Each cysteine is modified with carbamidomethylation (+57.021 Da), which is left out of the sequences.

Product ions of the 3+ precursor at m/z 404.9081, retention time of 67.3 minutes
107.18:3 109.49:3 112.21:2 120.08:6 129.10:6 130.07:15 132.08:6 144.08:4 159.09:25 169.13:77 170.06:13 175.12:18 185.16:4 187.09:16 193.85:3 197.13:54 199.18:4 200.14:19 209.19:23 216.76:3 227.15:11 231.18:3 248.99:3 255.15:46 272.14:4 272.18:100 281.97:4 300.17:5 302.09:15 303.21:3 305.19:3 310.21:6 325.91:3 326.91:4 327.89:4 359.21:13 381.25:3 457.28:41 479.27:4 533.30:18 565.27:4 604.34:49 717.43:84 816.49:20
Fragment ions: 272.18: a2 | 717.43: y6 | 169.13: internal-PV-CO | 197.13: internal-PV | 604.34: y5 | 457.28: y8 2+ | 159.09: immonium W | 816.49: y7 | 533.30: y4 | 175.12: y1 | 359.21: y6 2+ | 310.21: internal-IPV | 300.17: b2 | 305.19: y8 3+ | 303.21: y2 | 381.25: internal-PVIA
Suggested sequence: WIPVIAETKR
Reliability: high
Modifications: none
Calculated mass: 1211.7026 Da
Error: -0.1 ppm
Bond coverage: 7 of 9

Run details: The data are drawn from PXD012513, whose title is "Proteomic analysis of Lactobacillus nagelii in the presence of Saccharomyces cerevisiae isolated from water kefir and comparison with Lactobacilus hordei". Sample conditions: organism: Liquorilactobacillus hordei; strain: TMW 1.1822; material: whole culture cells; treatment: none (single culture); time: 10 hour; medium: water kefir medium. Protease for the digest: trypsin. Instrument = Q Exactive HF; fragmentation = HCD.